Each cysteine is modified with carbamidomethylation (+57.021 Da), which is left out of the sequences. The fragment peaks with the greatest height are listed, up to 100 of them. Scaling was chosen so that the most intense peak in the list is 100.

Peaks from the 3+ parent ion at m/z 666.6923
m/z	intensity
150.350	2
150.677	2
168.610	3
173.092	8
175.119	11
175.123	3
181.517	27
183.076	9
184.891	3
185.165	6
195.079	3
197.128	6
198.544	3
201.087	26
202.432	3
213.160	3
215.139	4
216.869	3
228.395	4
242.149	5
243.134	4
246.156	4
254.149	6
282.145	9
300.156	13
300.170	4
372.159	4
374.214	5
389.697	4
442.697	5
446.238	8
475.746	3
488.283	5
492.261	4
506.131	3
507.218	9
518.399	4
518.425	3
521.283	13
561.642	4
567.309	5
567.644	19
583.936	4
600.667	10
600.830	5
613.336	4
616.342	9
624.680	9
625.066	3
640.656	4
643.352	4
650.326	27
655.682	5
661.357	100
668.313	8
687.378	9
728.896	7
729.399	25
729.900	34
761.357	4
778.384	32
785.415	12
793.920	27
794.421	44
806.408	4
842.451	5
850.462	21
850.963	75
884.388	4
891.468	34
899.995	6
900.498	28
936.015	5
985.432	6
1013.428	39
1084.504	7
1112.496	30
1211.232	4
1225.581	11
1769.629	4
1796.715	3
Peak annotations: 173.092: a2, 175.119: y1, 183.076: b2-H2O, 201.087: b2, 282.145: b3-H2O, 300.156: b3, 488.283: y4, 616.342: y5, 687.378: y6, 728.896: y12(2+)
Ranking:
1. EAVLEKERDQLAQALER 0.90
Mods: none
Error: +0.5 ppm
Backbone bonds with an ion: 7 of 16
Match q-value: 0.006
Observed mass: 1997.055 Da

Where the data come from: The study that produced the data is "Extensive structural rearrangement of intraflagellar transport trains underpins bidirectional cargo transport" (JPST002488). The sample under study is from Chlamydomonas reinhardtii. Experimental condition: strain: CC-4422 (dhc1b-3, mt+); genotype: dhc1b-3 temperature-sensitive dynein-2 heavy chain mutant; material: cilia; treatment: 34 °C for 10 hours, in situ DSSO cross-linking; medium: Tris-acetate-phosphate (TAP); extract: DSSO cross-linked peptides, size exclusion chromatography fraction; fraction: SEC C4. Proteins were digested with trypsin. MS instrument: Orbitrap Eclipse.